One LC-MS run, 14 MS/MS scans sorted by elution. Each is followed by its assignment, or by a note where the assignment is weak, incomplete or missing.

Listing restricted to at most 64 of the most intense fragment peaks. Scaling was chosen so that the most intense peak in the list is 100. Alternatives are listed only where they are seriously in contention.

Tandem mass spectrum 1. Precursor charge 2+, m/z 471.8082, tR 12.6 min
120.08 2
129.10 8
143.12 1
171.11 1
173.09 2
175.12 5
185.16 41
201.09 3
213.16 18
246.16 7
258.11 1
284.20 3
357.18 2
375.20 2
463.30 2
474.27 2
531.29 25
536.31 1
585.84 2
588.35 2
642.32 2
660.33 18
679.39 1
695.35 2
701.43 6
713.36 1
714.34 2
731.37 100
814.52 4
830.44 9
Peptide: KLLDIGKR
How sure: 85%
Chemical formula: C42H79N13O11
Calculated mass: 941.6022 Da
Mass error: -0.4 ppm
From protein: Uncharacterized protein (Amuc_0793, B2UQ92)
Measured neutral mass: 941.602 Da
Peak identities:
175.12 y1
463.30 parent-17^2
588.35 y5
701.43 y6
814.52 y7
Likely interfering peptide: LVAEGVEAR/2 at m/z 472.26, with b2 213.16, y2 246.16, b3 284.20, y3 375.20, y4 474.27, y5 531.29, y6 660.33, y7 731.37, y8 830.44

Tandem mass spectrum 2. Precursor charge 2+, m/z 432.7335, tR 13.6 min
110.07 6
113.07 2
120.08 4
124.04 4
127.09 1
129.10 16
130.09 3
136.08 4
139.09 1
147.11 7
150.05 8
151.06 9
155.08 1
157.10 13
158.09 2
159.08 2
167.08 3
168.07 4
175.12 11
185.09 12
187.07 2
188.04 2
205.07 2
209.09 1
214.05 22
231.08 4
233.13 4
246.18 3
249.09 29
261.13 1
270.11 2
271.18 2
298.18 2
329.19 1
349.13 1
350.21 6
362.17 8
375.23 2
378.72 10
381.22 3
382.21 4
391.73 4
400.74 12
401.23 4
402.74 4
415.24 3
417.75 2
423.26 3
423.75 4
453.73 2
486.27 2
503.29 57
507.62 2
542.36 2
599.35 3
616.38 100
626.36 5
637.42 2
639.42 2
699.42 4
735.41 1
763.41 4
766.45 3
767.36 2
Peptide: TM(+15.99)LAGSLR
How sure: 50%
Competing matches: TM(+15.99)LAGSIR, probability 50%
I/L variants: identical fragment masses.
Measured neutral mass: 863.452 Da
Peak identities (first sequence):
158.09 y1-17
175.12 y1
185.09 b2-64
231.08 b2-18
233.13 M(+15.99)L-28 internal
249.09 b2
261.13 M(+15.99)L internal
271.18 y2-17
298.18 b3-64
350.21 y7-64^2
362.17 b3
375.23 y3
382.21 y7^2
400.74 parent-64^2
486.27 y5-17
503.29 y5
599.35 y6-17
616.38 y6
763.41 y7

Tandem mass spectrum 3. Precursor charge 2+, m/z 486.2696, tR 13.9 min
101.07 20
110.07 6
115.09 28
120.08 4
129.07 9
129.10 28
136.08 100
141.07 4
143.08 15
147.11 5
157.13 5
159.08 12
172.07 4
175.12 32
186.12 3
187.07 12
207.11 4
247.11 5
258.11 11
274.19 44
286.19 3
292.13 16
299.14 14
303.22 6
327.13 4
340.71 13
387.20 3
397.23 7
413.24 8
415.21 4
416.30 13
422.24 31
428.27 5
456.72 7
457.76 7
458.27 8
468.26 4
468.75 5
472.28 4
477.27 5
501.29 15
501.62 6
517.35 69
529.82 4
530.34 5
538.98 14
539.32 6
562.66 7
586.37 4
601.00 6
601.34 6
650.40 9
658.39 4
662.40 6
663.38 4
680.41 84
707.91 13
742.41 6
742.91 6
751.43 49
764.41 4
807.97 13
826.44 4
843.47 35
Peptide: GAYYTLKR
How sure: 99%
Chemical formula: C45H70N12O12
Calculated mass: 970.5236 Da
Mass error: +1.1 ppm
From protein: Glycosyl transferase family 2 (Amuc_0945, B2UQP2)
Measured neutral mass: 970.525 Da
Peak identities:
101.07 a2
129.07 b2
136.08 imm. Y
175.12 y1
286.19 y2-17
292.13 b3
299.14 YY-28 internal
303.22 y2
327.13 YY internal
340.71 y5^2
413.24 y6-18^2
416.30 y3
422.24 y6^2
457.76 y7^2
517.35 y4
662.40 y5-18
663.38 y5-17
680.41 y5
826.44 y6-17
843.47 y6

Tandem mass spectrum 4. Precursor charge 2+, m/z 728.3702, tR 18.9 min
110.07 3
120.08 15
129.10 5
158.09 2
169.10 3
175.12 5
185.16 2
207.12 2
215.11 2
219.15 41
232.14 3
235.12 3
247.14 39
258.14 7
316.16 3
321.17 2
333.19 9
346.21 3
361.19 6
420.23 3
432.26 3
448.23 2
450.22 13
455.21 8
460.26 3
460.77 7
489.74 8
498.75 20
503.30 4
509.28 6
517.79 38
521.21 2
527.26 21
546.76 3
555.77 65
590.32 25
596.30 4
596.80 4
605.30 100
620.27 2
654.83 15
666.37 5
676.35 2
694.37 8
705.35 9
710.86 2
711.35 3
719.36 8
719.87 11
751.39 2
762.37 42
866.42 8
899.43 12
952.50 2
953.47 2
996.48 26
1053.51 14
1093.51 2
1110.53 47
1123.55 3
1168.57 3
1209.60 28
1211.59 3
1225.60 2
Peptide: FVVGGPHGDSGLTGR
How sure: 99%
Chemical formula: C63H98N20O20
Calculated mass: 1454.7266 Da
Mass error: -0.5 ppm
From protein: S-adenosylmethionine synthase (metK, B2UR09)
Measured neutral mass: 1454.726 Da
Peak identities:
110.07 imm. H
120.08 imm. F
158.09 y1-17
175.12 y1
207.12 PH-28 internal
215.11 y2-17
219.15 a2
232.14 y2
235.12 PH internal
247.14 b2
258.14 SGL internal
316.16 y3-17
333.19 y3
346.21 b3
432.26 a5
450.22 y9^2
460.26 b5
489.74 y10-18^2
498.75 y10^2
503.30 y5
527.26 y11^2
546.76 y12-18^2
555.77 y12^2
590.32 y6
596.30 y13-18^2
596.80 y13-18^2+i
605.30 y13^2
654.83 y14^2
666.37 a7
676.35 b7-18
694.37 b7
705.35 y7
719.36 parent-18^2
719.87 parent-18^2+i
751.39 b8
762.37 y8
866.42 b9
899.43 y9
996.48 y10
1053.51 y11
1093.51 y12-17
1110.53 y12
1123.55 b12
1209.60 y13

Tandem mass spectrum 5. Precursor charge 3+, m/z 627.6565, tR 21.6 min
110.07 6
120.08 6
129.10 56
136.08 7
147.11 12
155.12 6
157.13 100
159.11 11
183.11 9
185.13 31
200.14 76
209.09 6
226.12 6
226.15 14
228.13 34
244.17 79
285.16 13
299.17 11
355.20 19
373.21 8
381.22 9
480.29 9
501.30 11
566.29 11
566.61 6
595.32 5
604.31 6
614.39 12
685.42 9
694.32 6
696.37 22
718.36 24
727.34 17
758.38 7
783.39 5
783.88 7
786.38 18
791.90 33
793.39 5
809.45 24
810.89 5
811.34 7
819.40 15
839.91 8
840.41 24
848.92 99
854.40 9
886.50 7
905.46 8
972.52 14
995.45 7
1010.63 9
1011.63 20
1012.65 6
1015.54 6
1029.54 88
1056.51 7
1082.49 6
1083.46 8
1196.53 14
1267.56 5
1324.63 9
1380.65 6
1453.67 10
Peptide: ALNFYRDDSNALKEPK
How sure: 99%
Chemical formula: C83H129N23O27
Calculated mass: 1879.9428 Da
Mass error: +2.6 ppm
From protein: Uncharacterized protein (Amuc_2112, B2UPP3)
Measured neutral mass: 1879.948 Da
Peak identities:
120.08 imm. F
129.10 y1-18
136.08 imm. Y
147.11 y1
157.13 a2
185.13 b2
200.14 LN-28 internal
226.15 y2-18
228.13 LN internal
244.17 y2
299.17 b3
355.20 y3-18
373.21 y3
501.30 y4
614.39 y5
685.42 y6
718.36 y12^2
783.39 y13-17^2
783.88 y13-17^2+i
791.90 y13^2
810.89 b14-17^2
819.40 b14^2
839.91 y14-18^2
840.41 y14-17^2
848.92 y14^2
886.50 y8
905.46 y15^2
995.45 b8
1082.49 b9
1196.53 b10
1267.56 b11
1380.65 b12

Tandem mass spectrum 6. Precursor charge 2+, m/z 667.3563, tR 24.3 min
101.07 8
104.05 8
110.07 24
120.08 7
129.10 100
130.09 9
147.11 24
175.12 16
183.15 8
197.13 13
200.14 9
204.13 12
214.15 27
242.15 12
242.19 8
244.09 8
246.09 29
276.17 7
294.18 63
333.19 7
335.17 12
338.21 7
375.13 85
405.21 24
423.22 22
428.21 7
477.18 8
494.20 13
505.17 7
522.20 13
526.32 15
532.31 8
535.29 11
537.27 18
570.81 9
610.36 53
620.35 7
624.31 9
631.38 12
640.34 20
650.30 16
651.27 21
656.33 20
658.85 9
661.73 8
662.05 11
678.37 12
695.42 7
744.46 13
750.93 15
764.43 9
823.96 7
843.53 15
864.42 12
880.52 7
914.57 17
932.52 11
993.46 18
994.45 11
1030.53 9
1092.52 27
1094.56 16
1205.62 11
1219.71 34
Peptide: KLVETLAEDMGK
How sure: 90%
Chemical formula: C57H100N14O20S
Calculated mass: 1332.6959 Da
Mass error: +1.6 ppm
From protein: phosphoglycolate phosphatase (Amuc_1462, B2UL11)
Measured neutral mass: 1332.698 Da
Peak identities:
104.05 imm. M
129.10 y1-18
130.09 y1-17
147.11 y1
204.13 y2
242.19 b2
335.17 y3
658.85 parent-17^2
864.42 y8
993.46 y9
1092.52 y10
1205.62 y11
Likely interfering peptide: FRNFLPPESAR/2 at m/z 667.36, with y1 175.12, y3 333.19, y6 656.33, b5 678.37, y9 1030.53

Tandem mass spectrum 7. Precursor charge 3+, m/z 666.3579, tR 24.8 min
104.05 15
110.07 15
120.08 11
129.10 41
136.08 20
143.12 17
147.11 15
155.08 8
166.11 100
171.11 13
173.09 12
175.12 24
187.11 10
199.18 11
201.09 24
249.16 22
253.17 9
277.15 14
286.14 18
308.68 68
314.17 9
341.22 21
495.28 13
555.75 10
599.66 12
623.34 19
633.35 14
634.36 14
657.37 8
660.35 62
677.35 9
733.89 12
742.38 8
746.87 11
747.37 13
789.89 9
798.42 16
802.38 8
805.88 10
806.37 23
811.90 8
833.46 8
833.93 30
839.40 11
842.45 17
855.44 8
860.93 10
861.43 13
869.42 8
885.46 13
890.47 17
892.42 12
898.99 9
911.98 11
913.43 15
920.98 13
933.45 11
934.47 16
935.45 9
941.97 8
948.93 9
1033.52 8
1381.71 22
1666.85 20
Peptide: EALAEIRVNAAQDLGDRR
How sure: 90%
Chemical formula: C82H141N29O29
Calculated mass: 1996.0450 Da
Mass error: +3.4 ppm
Measured neutral mass: 1996.052 Da
Peak identities:
143.12 LG-28 internal
166.11 y2^2
171.11 LG internal
173.09 a2
175.12 y1
201.09 b2
286.14 DLG internal
308.68 y5^2
314.17 b3
599.66 y16^3
623.34 y17^3
660.35 parent-18^3
677.35 y12-17^2
733.89 y13-17^2
798.42 y14-17^2
833.93 b16^2
842.45 y15^2
890.47 y16-17^2
898.99 y16^2
911.98 b17^2
1381.71 b13
1666.85 b16

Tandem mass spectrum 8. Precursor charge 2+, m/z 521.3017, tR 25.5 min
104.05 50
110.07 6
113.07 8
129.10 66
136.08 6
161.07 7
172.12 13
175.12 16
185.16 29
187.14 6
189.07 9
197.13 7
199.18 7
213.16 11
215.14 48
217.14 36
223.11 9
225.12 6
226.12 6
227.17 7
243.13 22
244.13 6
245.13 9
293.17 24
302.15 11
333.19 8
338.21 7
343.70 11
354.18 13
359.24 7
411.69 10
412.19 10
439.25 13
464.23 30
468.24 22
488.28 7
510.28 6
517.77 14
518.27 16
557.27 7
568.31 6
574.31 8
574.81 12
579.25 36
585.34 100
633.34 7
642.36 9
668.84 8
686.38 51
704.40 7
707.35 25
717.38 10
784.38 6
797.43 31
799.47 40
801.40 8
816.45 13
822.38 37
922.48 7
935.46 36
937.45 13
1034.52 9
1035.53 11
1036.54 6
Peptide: ELITPELAR
How sure: 98%
Chemical formula: C46H80N12O15
Calculated mass: 1040.5866 Da
Mass error: +2.1 ppm
From protein: Type II secretion system protein E (Amuc_1586, B2ULL9)
Measured neutral mass: 1040.589 Da
Peak identities:
175.12 y1
215.14 a2
225.12 b2-18
243.13 b2
293.17 y5^2
338.21 b3-18
343.70 y6^2
359.24 y3
439.25 b4-18
488.28 y4
568.31 y5-17
585.34 y5
686.38 y6
799.47 y7
Likely interfering peptide: MIKGEGQGMLVLDKDMSAR/4 at m/z 520.52, with b2 245.13, y3 333.19, y4 464.23, y5 579.25, y6 707.35, b8 801.40, y7 822.38, y8 935.46, y9 1034.52

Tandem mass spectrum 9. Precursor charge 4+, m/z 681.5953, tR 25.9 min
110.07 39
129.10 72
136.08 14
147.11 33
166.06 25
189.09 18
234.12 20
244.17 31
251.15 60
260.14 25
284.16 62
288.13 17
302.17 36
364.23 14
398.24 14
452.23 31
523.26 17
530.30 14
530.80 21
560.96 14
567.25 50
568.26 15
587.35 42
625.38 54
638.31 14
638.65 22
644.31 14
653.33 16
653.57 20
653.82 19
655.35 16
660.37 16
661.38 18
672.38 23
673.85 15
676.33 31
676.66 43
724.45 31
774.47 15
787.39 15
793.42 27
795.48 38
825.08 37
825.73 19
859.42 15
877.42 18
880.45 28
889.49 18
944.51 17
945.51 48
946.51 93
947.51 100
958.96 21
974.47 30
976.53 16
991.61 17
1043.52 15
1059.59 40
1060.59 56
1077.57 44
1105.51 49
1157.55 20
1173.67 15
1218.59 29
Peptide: IHLEEDAAKITHHANYSLIDYNR
How sure: 90%
Chemical formula: C120H183N35O38
Calculated mass: 2722.3463 Da
Mass error: +2.1 ppm
From protein: Aspartyl/glutamyl-tRNA(Asn/Gln) amidotransferase subunit B (gatB, B2UMA7)
Measured neutral mass: 2722.352 Da
Peak identities:
110.07 imm. H
136.08 imm. Y
251.15 b2
364.23 b3
452.23 y3
560.96 b15^3
567.25 y4
644.31 b17^3
787.39 y20^3
793.42 y6
825.08 y21^3
880.45 y7
1043.52 y8
1157.55 y9

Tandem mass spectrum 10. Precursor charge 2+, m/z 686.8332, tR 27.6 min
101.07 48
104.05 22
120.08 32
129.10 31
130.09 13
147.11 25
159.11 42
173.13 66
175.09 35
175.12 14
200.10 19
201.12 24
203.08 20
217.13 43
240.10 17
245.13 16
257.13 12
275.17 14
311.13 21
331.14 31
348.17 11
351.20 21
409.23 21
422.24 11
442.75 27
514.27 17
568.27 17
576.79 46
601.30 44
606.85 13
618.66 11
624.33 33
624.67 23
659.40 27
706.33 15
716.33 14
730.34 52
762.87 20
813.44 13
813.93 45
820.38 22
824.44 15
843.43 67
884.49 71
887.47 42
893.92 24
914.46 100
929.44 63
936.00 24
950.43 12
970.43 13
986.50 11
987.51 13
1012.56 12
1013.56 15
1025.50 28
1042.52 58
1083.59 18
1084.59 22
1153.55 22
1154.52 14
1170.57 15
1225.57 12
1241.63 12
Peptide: MAQQALESYGFK
How sure: 99%
Chemical formula: C61H93N15O19S
Calculated mass: 1371.6493 Da
Mass error: +1.9 ppm
From protein: Formate acetyltransferase (Amuc_1543, B2ULH7)
Measured neutral mass: 1371.652 Da
Peak identities:
101.07 imm. Q
104.05 imm. M
120.08 imm. F
129.10 y1-18
130.09 y1-17
147.11 y1
175.09 a2
203.08 b2
331.14 b3
351.20 y3
514.27 y4
576.79 y10-18^2
601.30 y5
730.34 y6
843.43 y7
914.46 y8
1025.50 y9-17
1042.52 y9
1153.55 y10-17
1170.57 y10
1241.63 y11

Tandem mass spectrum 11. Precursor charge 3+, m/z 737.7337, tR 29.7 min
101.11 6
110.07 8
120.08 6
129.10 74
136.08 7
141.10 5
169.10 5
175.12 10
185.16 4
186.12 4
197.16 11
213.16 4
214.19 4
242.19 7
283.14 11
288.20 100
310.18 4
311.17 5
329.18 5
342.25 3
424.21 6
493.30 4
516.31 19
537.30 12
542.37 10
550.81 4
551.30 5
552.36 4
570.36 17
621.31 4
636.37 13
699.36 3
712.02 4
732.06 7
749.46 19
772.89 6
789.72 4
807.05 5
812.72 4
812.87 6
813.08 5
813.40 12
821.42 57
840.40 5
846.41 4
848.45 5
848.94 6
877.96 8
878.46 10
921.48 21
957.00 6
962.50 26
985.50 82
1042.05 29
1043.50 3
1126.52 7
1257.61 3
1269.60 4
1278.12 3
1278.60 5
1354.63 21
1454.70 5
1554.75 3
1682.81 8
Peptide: KIGASLPPSMEDRVVDIDLR
How sure: 99%
Chemical formula: C95H163N27O31S
Calculated mass: 2210.1729 Da
Mass error: +2.9 ppm
From protein: Non-specific serine/threonine protein kinase (Amuc_1769, B2UMN1)
Measured neutral mass: 2210.179 Da
Peak identities:
101.11 a1
141.10 b3-18^2
175.12 y1
214.19 a2
242.19 b2
288.20 y2
329.18 IGAS internal
493.30 y8^2
516.31 y4
542.37 a6
550.81 y9^2
552.36 b6-18
570.36 b6
732.06 parent-17^3
772.89 y13^2
821.42 y14^2
877.96 y15^2
878.46 y15^2+i
921.48 y16^2
957.00 y17^2
962.50 b18^2
985.50 y18^2
1042.05 y19^2

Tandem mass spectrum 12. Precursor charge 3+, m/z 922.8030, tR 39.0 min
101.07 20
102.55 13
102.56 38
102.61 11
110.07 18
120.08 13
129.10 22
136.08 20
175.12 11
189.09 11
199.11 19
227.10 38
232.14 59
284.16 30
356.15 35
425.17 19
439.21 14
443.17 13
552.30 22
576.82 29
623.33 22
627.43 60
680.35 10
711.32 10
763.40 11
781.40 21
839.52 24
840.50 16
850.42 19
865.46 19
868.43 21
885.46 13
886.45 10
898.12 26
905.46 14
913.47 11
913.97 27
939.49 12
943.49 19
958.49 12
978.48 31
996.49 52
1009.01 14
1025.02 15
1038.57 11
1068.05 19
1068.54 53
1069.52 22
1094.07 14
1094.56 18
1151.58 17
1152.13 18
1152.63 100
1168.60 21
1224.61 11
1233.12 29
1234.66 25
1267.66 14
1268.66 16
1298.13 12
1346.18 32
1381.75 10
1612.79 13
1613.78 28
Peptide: STLYDGLTGEPFHNPVVVGQTYMLK
How sure: 90%
Chemical formula: C126H192N30O38S
Calculated mass: 2765.3735 Da
Mass error: +5.0 ppm
From protein: DNA-directed RNA polymerase subunit beta (rpoB, B2UQY2)
Measured neutral mass: 2765.387 Da
Peak identities:
101.07 imm. Q
110.07 imm. H
120.08 imm. F
129.10 y1-18
136.08 imm. Y
189.09 b2
284.16 b3-18
865.46 y15^2
905.46 b17-18^2
939.49 y8
958.49 y17^2
1009.01 y18^2
1038.57 y9
1094.07 y20^2
1151.58 y21^2
1224.61 y22-17^2
1233.12 y22^2
Likely interfering peptide: LGMHLAGTSQPEESISYFDEILDPSEPDPVRKK/4 at m/z 922.21, with b4 439.21, b5 552.30, b6 623.33, y5 627.43, b7 680.35, b8 781.40, y7 839.52, b9 868.43, b10 996.49, y10 1152.63, y11 1267.66

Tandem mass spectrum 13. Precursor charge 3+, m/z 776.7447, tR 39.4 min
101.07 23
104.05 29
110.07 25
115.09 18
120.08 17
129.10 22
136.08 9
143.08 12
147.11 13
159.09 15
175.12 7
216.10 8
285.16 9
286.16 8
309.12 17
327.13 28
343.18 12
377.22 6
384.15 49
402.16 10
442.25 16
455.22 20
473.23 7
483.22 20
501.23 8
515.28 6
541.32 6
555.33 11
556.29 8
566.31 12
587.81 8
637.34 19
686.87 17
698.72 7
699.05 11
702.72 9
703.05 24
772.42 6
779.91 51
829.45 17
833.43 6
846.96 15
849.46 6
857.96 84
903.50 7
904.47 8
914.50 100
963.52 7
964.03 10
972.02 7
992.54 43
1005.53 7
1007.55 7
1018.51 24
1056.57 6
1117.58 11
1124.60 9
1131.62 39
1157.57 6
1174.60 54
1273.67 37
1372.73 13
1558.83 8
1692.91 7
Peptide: ESQGVLGVWVVGVNAANRDMVK
How sure: 99%
Chemical formula: C101H166N30O31S
Calculated mass: 2327.2056 Da
Mass error: +2.9 ppm
From protein: HEAT repeat domain-containing protein (Amuc_0420, B2UNE6)
Measured neutral mass: 2327.212 Da
Peak identities:
101.07 imm. Q
104.05 imm. M
115.09 AA-28 internal
129.10 y1-18
143.08 AA internal
147.11 y1
159.09 imm. W
216.10 SQ internal
285.16 QGV internal
286.16 VW internal
327.13 b3-18
343.18 GVW internal
377.22 y3
384.15 b4-18
402.16 b4
442.25 GVWV internal
483.22 b5-18
501.23 b5
587.81 y11^2
637.34 y12^2
686.87 y13^2
779.91 y14^2
829.45 y15^2
833.43 y7
857.96 y16^2
904.47 y8
914.50 y17^2
964.03 y18^2
992.54 y19^2
1018.51 y9
1056.57 y20^2
1117.58 y10
1157.57 y11-17
1174.60 y11
1273.67 y12
1372.73 y13

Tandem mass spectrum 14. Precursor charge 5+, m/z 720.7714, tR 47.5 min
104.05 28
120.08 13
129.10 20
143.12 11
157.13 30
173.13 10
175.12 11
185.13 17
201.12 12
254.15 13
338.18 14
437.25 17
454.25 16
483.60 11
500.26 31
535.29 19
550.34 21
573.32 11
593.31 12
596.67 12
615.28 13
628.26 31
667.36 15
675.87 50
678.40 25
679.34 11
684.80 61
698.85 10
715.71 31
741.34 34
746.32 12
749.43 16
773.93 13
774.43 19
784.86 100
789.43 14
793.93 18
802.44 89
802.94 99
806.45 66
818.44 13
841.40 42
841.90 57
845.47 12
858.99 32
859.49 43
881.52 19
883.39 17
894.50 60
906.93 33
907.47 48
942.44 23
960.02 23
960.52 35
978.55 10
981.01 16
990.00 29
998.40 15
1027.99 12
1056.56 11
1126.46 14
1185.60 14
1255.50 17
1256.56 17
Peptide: QRHDASKPLFGLPVGIAMLSLIEQDHMDGGPNR
How sure: 99%
Chemical formula: C156H251N47O47S2
Calculated mass: 3598.8137 Da
Mass error: +1.9 ppm
From protein: GreA/GreB family elongation factor (Amuc_0531, B2UNZ9)
Measured neutral mass: 3598.821 Da
Peak identities:
104.05 imm. M
120.08 imm. F
173.13 LS-28 internal
175.12 y1
201.12 LS internal
254.15 PVG internal
500.26 y5
535.29 b15^3
596.67 b17^3
615.28 y6
628.26 y11^2
667.36 b12-17^2
675.87 b12^2
684.80 y12^2
741.34 y13^2
746.32 y7
773.93 b14^2
774.43 b14^2+i
784.86 y14^2
793.93 b15-17^2
802.44 b15^2
802.94 b15^2+i
841.40 y15^2
841.90 y15^2+i
858.99 b16^2
859.49 b16^2+i
883.39 y8
894.50 b17^2
906.93 y16^2
942.44 y17^2
960.02 b18^2
960.52 b18^2+i
998.40 y9
1126.46 y10
1255.50 y11
Likely interfering peptide: AIDTLKLEGDEATGAQIVYR/3 at m/z 721.71, with b2 185.13, y2 338.18, y3 437.25, y4 550.34, y5 678.40, y6 749.43, y7 806.45, b11 1185.60

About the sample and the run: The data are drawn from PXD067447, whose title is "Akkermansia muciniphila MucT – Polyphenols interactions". Biological source: Akkermansia muciniphila ATCC BAA-835. Experimental condition: strain: MucT (ATCC BAA-835); material: cells; medium: basal medium; treatment: vehicle control; time: 21 h. The digest was prepared with trypsin. How were the spectra acquired? On Orbitrap Exploris 480, using HCD.